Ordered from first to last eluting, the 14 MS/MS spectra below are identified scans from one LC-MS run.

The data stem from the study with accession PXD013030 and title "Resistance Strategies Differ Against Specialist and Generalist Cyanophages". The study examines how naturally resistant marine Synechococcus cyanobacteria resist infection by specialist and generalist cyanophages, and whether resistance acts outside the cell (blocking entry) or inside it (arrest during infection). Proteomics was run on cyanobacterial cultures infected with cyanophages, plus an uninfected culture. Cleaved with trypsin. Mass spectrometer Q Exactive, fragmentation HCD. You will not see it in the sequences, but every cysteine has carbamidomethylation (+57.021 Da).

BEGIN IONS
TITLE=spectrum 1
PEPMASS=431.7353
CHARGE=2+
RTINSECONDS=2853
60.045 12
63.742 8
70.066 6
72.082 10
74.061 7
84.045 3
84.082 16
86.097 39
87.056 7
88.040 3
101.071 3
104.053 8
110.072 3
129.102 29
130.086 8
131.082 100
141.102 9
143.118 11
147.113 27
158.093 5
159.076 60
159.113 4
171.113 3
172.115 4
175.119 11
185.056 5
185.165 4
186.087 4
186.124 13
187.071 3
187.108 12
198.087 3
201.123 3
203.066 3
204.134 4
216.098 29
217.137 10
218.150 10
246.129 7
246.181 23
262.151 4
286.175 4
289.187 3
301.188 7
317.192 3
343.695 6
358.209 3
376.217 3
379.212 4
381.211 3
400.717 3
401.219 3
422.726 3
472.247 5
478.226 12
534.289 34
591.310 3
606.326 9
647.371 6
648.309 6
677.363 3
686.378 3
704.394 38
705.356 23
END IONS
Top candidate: SAGLTGSAAK (confident)
Modifications: none; Calculated mass: 861.4556 Da; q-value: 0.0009; Order not fixed by the main ion series: S1-A2, T5-G6
What each peak is:
60.045	a1
74.061	T immonium
84.082	K-NH3 immonium
86.097	L/I immonium
129.102	y1-H2O
130.086	y1-NH3
131.082	a2
143.118	int GL-CO
147.113	y1
159.076	b2
171.113	int GL
198.087	b3-H2O
201.123	y2-NH3
216.098	b3
218.150	y2
289.187	y3
343.695	y8-H2O 2+
358.209	y4-H2O
376.217	y4
379.212	y9-H2O 2+
422.726	precursor-H2O 2+
534.289	y6
647.371	y7
686.378	y8-H2O
704.394	y8

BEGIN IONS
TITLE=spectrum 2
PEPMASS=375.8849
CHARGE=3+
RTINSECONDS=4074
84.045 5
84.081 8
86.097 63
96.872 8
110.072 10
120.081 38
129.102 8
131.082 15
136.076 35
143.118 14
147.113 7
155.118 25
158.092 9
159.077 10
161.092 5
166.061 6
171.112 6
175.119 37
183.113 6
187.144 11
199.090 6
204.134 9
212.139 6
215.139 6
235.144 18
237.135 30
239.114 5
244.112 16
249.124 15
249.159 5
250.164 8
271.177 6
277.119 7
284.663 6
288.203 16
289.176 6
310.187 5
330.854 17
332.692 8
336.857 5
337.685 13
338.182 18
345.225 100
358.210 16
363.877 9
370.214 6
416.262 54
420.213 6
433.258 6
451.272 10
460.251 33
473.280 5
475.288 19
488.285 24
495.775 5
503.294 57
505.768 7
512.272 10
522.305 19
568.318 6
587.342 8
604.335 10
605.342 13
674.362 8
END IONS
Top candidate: VHTLATSAGIR (confident)
Modifications: none; Calculated mass: 1124.6302 Da; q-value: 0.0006; Order not fixed by the main ion series: V1-H2, L4-A5
What each peak is:
86.097	L/I immonium
110.072	H immonium
131.082	int SA-CO
143.118	int GI-CO
158.092	y1-NH3
159.077	int SA
171.112	int GI
175.119	y1
187.144	int TL-CO
215.139	int TL
237.135	b2
239.114	int HT
271.177	y2-NH3
288.203	y2
310.187	a3
338.182	b3
345.225	y3
416.262	y4
433.258	b4-H2O
503.294	y5
522.305	b5
605.342	b6-H2O

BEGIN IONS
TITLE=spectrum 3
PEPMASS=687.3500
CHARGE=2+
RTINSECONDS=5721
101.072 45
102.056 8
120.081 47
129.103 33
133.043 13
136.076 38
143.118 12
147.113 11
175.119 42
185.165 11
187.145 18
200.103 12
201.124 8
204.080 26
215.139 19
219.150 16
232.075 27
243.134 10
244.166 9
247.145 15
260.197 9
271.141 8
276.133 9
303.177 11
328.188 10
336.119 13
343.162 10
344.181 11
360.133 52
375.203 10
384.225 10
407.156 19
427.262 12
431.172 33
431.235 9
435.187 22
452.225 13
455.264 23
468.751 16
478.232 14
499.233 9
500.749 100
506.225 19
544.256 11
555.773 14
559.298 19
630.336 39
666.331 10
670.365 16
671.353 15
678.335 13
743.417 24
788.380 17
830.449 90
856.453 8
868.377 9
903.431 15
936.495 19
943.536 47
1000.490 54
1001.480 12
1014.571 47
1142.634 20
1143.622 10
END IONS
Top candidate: CAQALSLAQQGAR (confident)
Modifications: only the fixed ones; Calculated mass: 1372.6881 Da; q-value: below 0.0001; Order not fixed by the main ion series: C1-A2, G11-A12
What each peak is:
101.072	Q immonium
133.043	a1
175.119	y1
204.080	a2
232.075	b2
271.141	int AQA
303.177	y3
360.133	b3
384.225	int AQAL
431.172	b4
431.235	y4
544.256	b5
559.298	y5
630.336	y6
743.417	y7
830.449	y8
943.536	y9
1014.571	y10
1142.634	y11

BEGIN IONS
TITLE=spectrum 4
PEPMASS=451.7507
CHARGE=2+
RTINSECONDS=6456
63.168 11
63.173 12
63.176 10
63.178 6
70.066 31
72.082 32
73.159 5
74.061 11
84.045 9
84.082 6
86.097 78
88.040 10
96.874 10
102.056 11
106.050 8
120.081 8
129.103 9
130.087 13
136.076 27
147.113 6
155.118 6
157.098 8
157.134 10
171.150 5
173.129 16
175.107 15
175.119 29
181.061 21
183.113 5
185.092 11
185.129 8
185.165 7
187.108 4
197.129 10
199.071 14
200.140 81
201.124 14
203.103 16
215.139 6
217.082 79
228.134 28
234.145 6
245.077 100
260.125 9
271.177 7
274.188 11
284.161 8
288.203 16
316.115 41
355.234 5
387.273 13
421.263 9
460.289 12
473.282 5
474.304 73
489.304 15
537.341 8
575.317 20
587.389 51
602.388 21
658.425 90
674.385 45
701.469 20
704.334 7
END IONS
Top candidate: DEALSVIR (confident)
Modifications: none; Calculated mass: 901.4869 Da; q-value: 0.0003; Order not fixed by the main ion series: D1-E2
What each peak is:
72.082	V immonium
84.045	E-H2O immonium
86.097	L/I immonium
88.040	a1
102.056	E immonium
157.134	int AL-CO
173.129	int LS-CO
175.119	y1
183.113	int LS-H2O
185.129	int AL
187.108	int SV
201.124	int LS
217.082	a2
245.077	b2
271.177	y2-NH3
288.203	y2
316.115	b3
387.273	y3
474.304	y4
587.389	y5
658.425	y6

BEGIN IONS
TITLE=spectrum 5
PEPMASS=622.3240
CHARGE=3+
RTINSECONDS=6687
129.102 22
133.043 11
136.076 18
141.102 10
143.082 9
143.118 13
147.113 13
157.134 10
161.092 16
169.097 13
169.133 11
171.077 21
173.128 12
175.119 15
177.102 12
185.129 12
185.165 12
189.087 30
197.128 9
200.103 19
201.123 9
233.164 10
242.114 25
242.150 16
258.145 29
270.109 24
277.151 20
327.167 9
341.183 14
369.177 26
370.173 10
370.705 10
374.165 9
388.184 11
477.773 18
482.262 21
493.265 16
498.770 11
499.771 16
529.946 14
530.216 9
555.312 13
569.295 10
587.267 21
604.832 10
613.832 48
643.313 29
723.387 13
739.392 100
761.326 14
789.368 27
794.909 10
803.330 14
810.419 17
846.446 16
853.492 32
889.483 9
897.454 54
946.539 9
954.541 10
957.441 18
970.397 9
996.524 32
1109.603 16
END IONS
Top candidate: STAQPGDVLVSSGPHGLSR (confident)
Modifications: none; Calculated mass: 1863.9439 Da; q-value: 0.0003; Order not fixed by the main ion series: S1-T2, A3-Q4, P5-D7, G13-S18
What each peak is:
161.092	a2
171.077	b2-H2O
175.119	y1
189.087	b2
242.114	b3-H2O
258.145	int GLS
270.109	int PGD
369.177	int PGDV
370.173	b4-H2O
388.184	b4
482.262	int PGDVL
498.770	y10 2+
555.312	y11 2+
604.832	y12 2+
723.387	y7
739.392	y15 2+
794.909	y16-NH3 2+
810.419	y8
897.454	y9
996.524	y10
1109.603	y11

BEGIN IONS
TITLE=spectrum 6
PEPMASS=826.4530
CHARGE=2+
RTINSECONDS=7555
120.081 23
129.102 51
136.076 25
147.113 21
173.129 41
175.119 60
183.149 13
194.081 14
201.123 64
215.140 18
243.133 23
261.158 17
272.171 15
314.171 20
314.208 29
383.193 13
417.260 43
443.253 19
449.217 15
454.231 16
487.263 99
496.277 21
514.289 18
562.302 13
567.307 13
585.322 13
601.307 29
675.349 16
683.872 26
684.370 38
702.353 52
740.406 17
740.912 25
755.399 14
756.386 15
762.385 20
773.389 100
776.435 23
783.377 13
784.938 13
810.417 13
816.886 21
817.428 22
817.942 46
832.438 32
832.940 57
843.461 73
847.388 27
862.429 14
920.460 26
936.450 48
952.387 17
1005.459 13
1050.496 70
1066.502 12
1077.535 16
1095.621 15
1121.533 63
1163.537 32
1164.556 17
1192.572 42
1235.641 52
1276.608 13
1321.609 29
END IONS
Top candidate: IFRPSQIYSGSQLR (probable)
Modifications: none; Calculated mass: 1650.8842 Da; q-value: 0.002; Order not fixed by the main ion series: I1-F2, P4-I7, Y8-L13
What each peak is:
120.081	F immonium
136.076	Y immonium
175.119	y1
261.158	b2
417.260	b3
810.417	y7
817.942	precursor-NH3 2+
1235.641	y11

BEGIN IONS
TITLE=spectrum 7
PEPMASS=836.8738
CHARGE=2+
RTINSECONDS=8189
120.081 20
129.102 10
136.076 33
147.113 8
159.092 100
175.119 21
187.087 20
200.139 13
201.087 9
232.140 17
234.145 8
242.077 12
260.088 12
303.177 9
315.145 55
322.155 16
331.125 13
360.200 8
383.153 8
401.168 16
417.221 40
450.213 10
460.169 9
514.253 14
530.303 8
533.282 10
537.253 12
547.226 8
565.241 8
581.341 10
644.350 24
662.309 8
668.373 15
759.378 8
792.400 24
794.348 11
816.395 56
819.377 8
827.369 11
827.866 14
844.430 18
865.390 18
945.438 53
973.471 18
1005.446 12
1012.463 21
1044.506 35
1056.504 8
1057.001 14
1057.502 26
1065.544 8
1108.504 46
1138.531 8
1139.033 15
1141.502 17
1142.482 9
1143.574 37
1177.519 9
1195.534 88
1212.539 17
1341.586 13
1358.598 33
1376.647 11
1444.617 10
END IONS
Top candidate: GAWYSYEGDNIGQGR (confident)
Modifications: none; Calculated mass: 1671.7277 Da; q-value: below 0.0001; Order not fixed by the main ion series: G1-W3
What each peak is:
136.076	Y immonium
159.092	W immonium
175.119	y1
232.140	y2
315.145	b3
360.200	y3
417.221	y4
530.303	y5
547.226	b5-H2O
565.241	b5
644.350	y6
759.378	y7
816.395	y8
827.866	precursor-H2O 2+
945.438	y9
1108.504	y10
1177.519	y11-H2O
1195.534	y11
1358.598	y12

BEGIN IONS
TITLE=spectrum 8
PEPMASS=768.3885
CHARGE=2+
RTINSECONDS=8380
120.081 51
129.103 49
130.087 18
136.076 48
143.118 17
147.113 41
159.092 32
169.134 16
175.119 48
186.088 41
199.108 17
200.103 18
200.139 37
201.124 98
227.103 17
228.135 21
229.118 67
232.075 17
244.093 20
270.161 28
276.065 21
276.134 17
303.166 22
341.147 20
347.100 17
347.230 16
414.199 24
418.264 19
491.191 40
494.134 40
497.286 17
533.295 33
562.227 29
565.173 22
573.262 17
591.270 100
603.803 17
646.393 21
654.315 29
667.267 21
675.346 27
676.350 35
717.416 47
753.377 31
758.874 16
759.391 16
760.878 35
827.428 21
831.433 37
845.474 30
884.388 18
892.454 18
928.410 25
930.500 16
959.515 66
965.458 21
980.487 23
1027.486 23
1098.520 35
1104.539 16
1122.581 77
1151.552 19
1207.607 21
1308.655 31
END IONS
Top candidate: DLGQYNQALDATVK (confident)
Modifications: none; Calculated mass: 1534.7627 Da; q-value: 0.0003; Order not fixed by the main ion series: D1-L2, G3-Q4, A8-L9, T12-V13
What each peak is:
129.103	y1-H2O
130.087	y1-NH3
136.076	Y immonium
147.113	y1
201.124	a2
229.118	b2
347.230	y3
414.199	b4
418.264	y4
533.295	y5
717.416	y7
759.391	precursor-H2O 2+
845.474	y8
959.515	y9
1122.581	y10
Apparently also in the isolation window: NITGGYVSQALAGER, 2+, precursor 768.40. Ions: y1 175.119, b2 228.135, y8 831.433, y9 930.500, y12 1207.607, y13 1308.655

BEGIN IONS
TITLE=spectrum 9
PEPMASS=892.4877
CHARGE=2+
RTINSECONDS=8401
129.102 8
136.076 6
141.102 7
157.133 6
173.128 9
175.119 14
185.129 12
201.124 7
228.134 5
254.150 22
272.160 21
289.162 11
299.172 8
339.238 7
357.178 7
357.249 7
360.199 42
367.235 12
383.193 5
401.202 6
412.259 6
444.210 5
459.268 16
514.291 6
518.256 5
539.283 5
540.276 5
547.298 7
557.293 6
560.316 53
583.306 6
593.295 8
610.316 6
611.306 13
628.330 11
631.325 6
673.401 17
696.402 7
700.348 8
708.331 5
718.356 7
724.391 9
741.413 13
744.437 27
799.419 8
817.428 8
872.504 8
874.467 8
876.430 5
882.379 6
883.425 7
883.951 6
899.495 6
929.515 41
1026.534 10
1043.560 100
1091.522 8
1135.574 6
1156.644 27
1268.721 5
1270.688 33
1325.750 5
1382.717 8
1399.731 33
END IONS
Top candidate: LASIENINGQAITVANR (confident)
Modifications: none; Calculated mass: 1782.9588 Da; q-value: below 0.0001; Order not fixed by the main ion series: L1-A2, G9-Q10
What each peak is:
157.133	a2
173.128	int SI-CO
175.119	y1
185.129	b2
201.124	int SI
228.134	int NI
254.150	b3-H2O
272.160	b3
289.162	y2
357.178	int IEN
360.199	y3
367.235	b4-H2O
401.202	int ASIE
444.210	int SIEN
459.268	y4
514.291	b5
560.316	y5
610.316	b6-H2O
611.306	b6-NH3
628.330	b6
673.401	y6
724.391	b7-NH3
741.413	b7
744.437	y7
929.515	y9
1026.534	y10-NH3
1043.560	y10
1156.644	y11
1270.688	y12
1399.731	y13

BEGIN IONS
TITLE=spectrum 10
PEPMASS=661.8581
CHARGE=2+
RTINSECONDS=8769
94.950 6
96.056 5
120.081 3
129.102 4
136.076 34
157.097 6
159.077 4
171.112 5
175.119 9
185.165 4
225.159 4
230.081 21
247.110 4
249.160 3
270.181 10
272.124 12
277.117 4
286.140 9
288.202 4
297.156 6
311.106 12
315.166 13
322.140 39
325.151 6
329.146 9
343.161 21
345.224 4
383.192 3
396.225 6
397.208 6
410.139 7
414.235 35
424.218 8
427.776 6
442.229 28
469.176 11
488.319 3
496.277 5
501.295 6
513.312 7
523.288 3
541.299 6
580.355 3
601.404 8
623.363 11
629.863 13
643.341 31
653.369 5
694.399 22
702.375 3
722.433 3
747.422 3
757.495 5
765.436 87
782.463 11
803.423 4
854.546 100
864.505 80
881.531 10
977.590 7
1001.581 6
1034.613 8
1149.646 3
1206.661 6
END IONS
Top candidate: SAYM(ox)PGVLLTVR (probable)
Modifications: oxidation on M4; Calculated mass: 1321.7064 Da; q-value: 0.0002; Order not fixed by the main ion series: S1-A2, G6-V7, L9-V11
What each peak is:
136.076	Y immonium
159.077	b2
175.119	y1
270.181	int GVL
322.140	b3
427.776	y8 2+
469.176	b4
488.319	y4
501.295	y9 2+
601.404	y5
629.863	precursor-CH4SO 2+
757.495	y7
854.546	y8
1001.581	y9

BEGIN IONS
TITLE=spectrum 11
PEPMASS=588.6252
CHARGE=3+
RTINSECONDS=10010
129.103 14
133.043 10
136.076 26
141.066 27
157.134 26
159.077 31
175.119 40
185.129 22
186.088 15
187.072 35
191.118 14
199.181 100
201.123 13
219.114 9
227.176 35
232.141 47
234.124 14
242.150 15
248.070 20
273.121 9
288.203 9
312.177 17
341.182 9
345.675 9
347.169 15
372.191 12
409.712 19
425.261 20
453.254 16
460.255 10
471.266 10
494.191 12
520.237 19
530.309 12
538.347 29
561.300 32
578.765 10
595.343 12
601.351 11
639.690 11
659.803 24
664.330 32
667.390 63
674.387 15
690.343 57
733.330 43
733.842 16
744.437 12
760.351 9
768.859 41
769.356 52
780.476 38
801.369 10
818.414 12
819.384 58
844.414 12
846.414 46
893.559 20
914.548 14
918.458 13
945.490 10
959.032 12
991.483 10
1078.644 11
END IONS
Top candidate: AERFDNLVEGLTEDR (probable)
Modifications: none; Calculated mass: 1762.8486 Da; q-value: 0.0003; Order not fixed by the main ion series: A1-N6, G10-L11, T12-D14
What each peak is:
175.119	y1
273.121	y2-NH3
345.675	y6 2+
520.237	y4
664.330	b12-H2O 2+
690.343	y6
733.330	b6
801.369	y7-H2O
818.414	a7
819.384	y7
846.414	b7
918.458	y8
945.490	b8
Apparently also in the isolation window: GESCPDKQELQGQLIEILHR, 4+, precursor 588.30. Ions: b2 187.072, y2 312.177, y3 425.261, y4 538.347, y5 667.390, y6 780.476, y7 893.559, y9 1078.644

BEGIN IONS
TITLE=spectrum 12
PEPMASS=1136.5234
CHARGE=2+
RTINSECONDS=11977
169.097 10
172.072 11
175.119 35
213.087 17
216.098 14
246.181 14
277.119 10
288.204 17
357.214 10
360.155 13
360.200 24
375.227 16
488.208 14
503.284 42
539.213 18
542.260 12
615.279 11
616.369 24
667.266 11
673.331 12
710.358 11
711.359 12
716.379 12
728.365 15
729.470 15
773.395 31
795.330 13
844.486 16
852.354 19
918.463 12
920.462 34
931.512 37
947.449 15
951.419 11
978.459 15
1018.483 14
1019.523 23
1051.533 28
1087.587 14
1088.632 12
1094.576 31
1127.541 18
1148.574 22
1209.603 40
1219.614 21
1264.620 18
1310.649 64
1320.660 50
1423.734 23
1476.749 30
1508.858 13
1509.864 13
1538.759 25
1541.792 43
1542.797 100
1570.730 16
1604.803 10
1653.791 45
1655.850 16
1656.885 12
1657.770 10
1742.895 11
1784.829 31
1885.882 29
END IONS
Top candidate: GNSQTMDDLTDYSDLIQEVK (confident)
Modifications: none; Calculated mass: 2271.0213 Da; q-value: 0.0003; Order not fixed by the main ion series: G1-N2, S3-Q4, D14-L15, V19-K20
What each peak is:
172.072	b2
246.181	y2
357.214	y3-H2O
375.227	y3
488.208	b5
503.284	y4
616.369	y5
844.486	y7
931.512	y8
1094.576	y9
1209.603	y10
1310.649	y11
1423.734	y12
1538.759	y13
1653.791	y14
1784.829	y15
1885.882	y16

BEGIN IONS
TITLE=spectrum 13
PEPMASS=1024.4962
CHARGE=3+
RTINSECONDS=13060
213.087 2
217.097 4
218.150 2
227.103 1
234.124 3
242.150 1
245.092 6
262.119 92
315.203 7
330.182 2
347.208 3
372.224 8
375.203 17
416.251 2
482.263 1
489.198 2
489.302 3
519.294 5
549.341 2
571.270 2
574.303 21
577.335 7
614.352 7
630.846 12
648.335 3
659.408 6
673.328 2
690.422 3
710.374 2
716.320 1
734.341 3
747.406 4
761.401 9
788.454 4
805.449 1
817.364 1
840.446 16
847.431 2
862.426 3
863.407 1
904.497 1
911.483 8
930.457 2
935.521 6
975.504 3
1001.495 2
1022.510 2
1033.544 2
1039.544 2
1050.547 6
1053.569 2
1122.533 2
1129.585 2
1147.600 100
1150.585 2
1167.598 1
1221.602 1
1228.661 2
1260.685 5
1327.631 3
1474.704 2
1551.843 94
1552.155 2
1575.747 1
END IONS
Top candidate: SITGTEYLGAEVFQTFCQQAPEPTTPAK (probable)
Modifications: only the fixed ones; Calculated mass: 3070.4594 Da; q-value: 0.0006; Order not fixed by the main ion series: S1-E11, F13-Q14, P21-E22, P23-T24, A27-K28
What each peak is:
218.150	y2
315.203	y3
416.251	y4
571.270	b6-H2O
614.352	y6
734.341	b7-H2O
840.446	y8
911.483	y9
1022.510	y10-NH3
1039.544	y10
1122.533	b11
1167.598	y11
1221.602	b12
1327.631	y12
1474.704	y13
1575.747	y14

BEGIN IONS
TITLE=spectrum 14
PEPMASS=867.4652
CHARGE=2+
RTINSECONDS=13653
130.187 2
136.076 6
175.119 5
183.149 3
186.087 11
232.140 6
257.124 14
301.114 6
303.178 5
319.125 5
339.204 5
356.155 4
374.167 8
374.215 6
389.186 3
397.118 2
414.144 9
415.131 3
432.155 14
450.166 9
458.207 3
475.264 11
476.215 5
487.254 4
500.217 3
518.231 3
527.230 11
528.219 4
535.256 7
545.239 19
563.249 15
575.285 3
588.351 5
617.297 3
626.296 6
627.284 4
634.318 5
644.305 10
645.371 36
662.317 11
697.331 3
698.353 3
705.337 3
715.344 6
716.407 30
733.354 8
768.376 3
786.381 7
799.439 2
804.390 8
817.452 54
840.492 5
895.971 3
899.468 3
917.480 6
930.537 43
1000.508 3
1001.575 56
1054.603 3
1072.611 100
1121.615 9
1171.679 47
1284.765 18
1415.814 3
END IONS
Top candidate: SSGSMLVAALTAGLTAAGR (confident)
Modifications: none; Calculated mass: 1732.9142 Da; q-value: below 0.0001; Order not fixed by the main ion series: S1-S4
What each peak is:
175.119	y1
232.140	y2
301.114	b4-H2O
303.178	y3
319.125	b4
374.215	y4
389.186	int GSML
432.155	b5-H2O
450.166	b5
475.264	y5
535.256	a6
545.239	b6-H2O
563.249	b6
588.351	y6
644.305	b7-H2O
645.371	y7
662.317	b7
715.344	b8-H2O
716.407	y8
733.354	b8
786.381	b9-H2O
799.439	y9-H2O
804.390	b9
817.452	y9
899.468	b10-H2O
917.480	b10
930.537	y10
1000.508	b11-H2O
1001.575	y11
1054.603	y12-H2O
1072.611	y12
1171.679	y13
1284.765	y14
1415.814	y15